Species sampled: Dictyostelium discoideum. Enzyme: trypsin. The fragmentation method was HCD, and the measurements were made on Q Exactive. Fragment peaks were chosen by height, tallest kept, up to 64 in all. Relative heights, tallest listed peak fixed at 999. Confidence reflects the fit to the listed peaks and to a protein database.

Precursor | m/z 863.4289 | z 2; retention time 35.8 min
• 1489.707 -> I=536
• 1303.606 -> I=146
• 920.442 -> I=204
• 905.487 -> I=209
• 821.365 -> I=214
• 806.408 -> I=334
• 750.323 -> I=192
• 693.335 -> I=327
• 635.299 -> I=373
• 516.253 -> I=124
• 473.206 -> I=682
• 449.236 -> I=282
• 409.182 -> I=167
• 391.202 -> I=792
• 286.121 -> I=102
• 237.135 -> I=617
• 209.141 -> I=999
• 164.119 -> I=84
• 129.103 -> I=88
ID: HVGDLGNIVADGESNTK 0.99
Calculated monoisotopic mass: 1724.8329 Da; Error: +6.0 ppm; Bonds covered: 8 of 16; From protein: Superoxide dismutase [Cu-Zn] 1 (sodA, Q55GQ5); Protein positions: 80-96; Taxon: Dictyostelium discoideum
Peak labels:
- 449.236: y4
- 635.299: y6 +GE
- 750.323: y7 +D
- 821.365: y8 +A
- 920.442: y9 +V
- 1489.707: y15
- 237.135: b2 +HV
- 409.182: b4 +GD
- 693.335: b7 +LGN
- 806.408: b8 +I
- 905.487: b9 +V
- 129.103: y1-H2O
- 209.141: a2